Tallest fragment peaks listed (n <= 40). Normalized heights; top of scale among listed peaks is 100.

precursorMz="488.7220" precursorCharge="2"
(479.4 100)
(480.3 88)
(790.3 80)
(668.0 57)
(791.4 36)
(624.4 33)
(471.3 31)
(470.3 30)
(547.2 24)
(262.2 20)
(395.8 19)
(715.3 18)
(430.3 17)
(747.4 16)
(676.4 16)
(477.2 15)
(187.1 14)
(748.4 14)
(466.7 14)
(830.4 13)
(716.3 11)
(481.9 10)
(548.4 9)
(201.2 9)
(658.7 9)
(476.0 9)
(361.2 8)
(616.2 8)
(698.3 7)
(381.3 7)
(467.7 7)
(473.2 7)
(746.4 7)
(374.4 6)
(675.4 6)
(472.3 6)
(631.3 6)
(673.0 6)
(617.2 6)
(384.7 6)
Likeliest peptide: GENEWVDK (near certain)
PTMs: none
Formula: C42H61N11O16
Theoretical neutral mass: 975.4298 Da
Backbone bonds with an ion: 6 of 7
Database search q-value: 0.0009
Order not shown by the fragments: G1-E2
Fragment annotation:
187.1,b2+
262.2,y2+
361.2,y3+
395.8,y6++
430.3,b4+
479.4,prec-H2O++
547.2,y4+
548.4,y4+ 13C
616.2,b5+
676.4,y5+
698.3,b6-NH3+
715.3,b6+
716.3,b6+ 13C
790.3,y6+
791.4,y6+ 13C
830.4,b7+

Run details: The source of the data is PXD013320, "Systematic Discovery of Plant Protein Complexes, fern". Species sampled: Ceratopteris richardii. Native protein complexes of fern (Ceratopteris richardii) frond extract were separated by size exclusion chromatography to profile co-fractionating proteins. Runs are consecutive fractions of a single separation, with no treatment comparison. Sample details: run type: fraction series; material: frond extract; extract: native extract, size exclusion chromatography. Enzymatic digestion was performed using trypsin. MS used: Orbitrap Fusion. Low-resolution MS/MS; allow 0.5 m/z on fragment masses.